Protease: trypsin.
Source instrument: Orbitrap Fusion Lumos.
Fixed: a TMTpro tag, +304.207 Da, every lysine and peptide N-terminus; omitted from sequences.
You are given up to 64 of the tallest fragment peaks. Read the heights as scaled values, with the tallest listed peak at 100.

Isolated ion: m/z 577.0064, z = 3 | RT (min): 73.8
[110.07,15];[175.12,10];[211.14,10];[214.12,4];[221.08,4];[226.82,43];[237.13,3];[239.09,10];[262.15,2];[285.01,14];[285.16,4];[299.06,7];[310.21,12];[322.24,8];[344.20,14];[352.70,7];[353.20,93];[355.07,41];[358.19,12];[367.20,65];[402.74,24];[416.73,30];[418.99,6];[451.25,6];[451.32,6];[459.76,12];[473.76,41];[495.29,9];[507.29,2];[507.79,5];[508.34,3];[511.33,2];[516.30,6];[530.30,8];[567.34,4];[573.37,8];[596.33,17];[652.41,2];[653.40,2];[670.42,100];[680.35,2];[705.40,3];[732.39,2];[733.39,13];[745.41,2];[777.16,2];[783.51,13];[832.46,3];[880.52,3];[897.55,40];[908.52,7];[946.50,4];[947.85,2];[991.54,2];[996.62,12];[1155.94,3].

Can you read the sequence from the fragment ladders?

The neutral mass is 1727.997 Da for the 3+ precursor at m/z 577.0064.

Starting from water plus a proton (19.018), the y series reads from the C-terminus:
y1 175.12: +156.10 = R
y2 262.15: +87.03 = S
y 573.37: +311.22 = a stretch of undetermined residues
y 670.42: +97.05 = P
y 783.51: +113.09 = L/I
y 897.55: +114.04 = N
y 996.62: +99.07 = V
Subtract the last y ion from the whole peptide (MH+): 732.38 = a stretch of undetermined residues

From a start of one proton (1.007), the b ions read from the N-terminal end:
b1 495.29: +494.28 = W(+3.99) with the terminal +304.21
b2 596.33: +101.04 = T
b3 733.39: +137.06 = H
b4 832.46: +99.07 = V
b5 946.50: +114.04 = N

These steps get as far as W[Trp->Kynurenin]THVNLP[311.22]SR, leaving the gaps open. I and L are not distinguished.

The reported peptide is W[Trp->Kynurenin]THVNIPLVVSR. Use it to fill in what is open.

311.22 Da is LVV, whose residues add up to 311.221.
Peptide mass: 1728.001 Da (calculated).

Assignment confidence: 90%
Matched peaks:
110.07	immonium H
175.12	y1
211.14	internal-IP
214.12	internal-VN
237.13	internal-HV
262.15	y2
310.21	internal-PLV
358.19	b3-H2O++
367.20	b3++
416.73	b4++
473.76	b5++
495.29	b1
530.30	b6++
567.34	y10++
573.37	y5
596.33	b2
652.41	y6-H2O
653.40	y6-NH3
670.42	y6
705.40	a3
733.39	b3
783.51	y7
832.46	b4
880.52	y8-NH3
897.55	y8
946.50	b5
996.62	y9